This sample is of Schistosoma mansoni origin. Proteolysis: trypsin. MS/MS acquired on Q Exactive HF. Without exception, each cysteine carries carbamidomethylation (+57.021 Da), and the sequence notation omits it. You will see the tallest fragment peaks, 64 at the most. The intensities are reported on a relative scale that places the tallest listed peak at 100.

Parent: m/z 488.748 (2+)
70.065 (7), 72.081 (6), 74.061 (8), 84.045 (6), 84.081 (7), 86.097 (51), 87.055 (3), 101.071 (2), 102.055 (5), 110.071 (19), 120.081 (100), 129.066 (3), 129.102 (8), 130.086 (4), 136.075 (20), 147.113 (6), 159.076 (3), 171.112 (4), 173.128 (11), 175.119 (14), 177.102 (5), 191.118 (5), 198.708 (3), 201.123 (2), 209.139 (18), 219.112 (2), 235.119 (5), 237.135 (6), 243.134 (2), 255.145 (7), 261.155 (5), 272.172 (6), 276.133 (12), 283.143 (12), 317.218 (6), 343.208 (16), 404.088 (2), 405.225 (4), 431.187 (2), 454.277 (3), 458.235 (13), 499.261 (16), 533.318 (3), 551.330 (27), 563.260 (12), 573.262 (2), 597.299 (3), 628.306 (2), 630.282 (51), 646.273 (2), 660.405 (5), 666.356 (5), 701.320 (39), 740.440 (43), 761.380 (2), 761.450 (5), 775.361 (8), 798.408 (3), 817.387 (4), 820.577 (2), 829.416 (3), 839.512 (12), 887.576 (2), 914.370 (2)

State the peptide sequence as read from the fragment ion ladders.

With a charge of 2+, the precursor at m/z 488.748 amounts to 975.481 Da as a neutral molecule.

y fragments, read from the C-terminus, starting with one water and one proton (19.018):
y1 147.113: +128.095 = K
y3 317.218: +170.105 = a gap consistent with A + V, or G + L/I
y4 454.277: +137.059 = H
y5 551.330: +97.053 = P
y6 666.356: +115.026 = D
y7 829.416: +163.060 = Y
Whole peptide (MH+) minus the last y ion: 147.07 = F

From these steps alone: FYDPH{170.105}K.

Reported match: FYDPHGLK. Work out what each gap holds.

The gap of 170.105 is GL, calculated 170.106.
Calculated mass 975.481 Da; observed 975.481 Da.

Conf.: 0.99
Peak annotations: Imm-F = 120.081, Imm-L/I = 86.097, y5 = 551.330, Imm-Y = 136.075, Imm-H = 110.071, a2 = 283.143, y1-H2O = 129.102, Imm-K-NH3 = 84.081, Imm-P = 70.065, y3 = 317.218, y1 = 147.113, y6 = 666.356, y1-NH3 = 130.086, internal-PHGL = 405.225, y4 = 454.277, y7 = 829.416